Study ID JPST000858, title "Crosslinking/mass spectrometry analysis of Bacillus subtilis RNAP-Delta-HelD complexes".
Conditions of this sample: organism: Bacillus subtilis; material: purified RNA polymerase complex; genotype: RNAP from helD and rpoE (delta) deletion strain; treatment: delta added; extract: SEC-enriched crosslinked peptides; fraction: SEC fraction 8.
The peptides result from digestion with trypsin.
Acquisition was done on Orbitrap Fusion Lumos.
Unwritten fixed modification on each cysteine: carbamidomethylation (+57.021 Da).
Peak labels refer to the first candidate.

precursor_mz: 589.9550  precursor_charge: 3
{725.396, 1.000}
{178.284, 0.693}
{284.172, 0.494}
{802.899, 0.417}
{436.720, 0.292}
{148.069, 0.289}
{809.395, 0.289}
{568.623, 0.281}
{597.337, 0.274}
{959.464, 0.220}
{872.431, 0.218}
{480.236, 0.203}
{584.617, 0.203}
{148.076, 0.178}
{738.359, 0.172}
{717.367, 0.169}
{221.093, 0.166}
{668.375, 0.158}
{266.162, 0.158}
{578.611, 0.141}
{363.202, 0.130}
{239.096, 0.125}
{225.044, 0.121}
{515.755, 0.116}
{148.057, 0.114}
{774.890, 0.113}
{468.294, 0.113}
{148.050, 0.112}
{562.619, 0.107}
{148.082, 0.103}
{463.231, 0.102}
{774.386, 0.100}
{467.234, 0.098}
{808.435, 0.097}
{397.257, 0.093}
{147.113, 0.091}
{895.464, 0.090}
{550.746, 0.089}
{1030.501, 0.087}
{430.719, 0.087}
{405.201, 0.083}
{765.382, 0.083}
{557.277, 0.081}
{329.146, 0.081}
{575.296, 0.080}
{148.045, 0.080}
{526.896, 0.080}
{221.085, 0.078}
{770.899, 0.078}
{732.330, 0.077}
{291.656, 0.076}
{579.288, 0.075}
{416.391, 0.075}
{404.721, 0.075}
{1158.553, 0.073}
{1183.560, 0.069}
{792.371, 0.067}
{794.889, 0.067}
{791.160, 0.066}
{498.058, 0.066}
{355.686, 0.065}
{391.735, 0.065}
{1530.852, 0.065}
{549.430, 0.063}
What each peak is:
y1 147.113
y2 284.172
y3 397.257
y4 468.294
y5 597.337
y6 668.375
y7 725.396
y7++ 363.202
y8 872.431
y8++ 436.720
y9 959.464
y9++ 480.236
y10 1030.501
y10++ 515.755
y11 1158.553
y13++ 717.367
y14++ 774.386
y15++ 802.899
b2 221.093
b4 463.231
b6 738.359
b7 809.395
b7++ 405.201
b10++ 550.746
y2-H2O 266.162
y8-CH4SO 808.435
y8-CH4SO++ 404.721
y9-CH4SO 895.464
y14-H2O++ 765.382
y15-CH4SO++ 770.899
b7-NH3 792.371
precursor-CH4SO+++ 568.623
int(GAEA) 329.146
y14++ isotope 774.890
Candidate: YGNKFQASM(ox)GAEAIHK
Confidence in the match: almost certain, 99%
Elemental formula: C77H118N22O24S
Calculated monoisotopic mass: 1766.8410 Da
Precursor mass error: +1.2 ppm
Backbone bonds with an ion: 15 of 15
Observed mass: 1766.843 Da
Order not fixed by the main ion series: none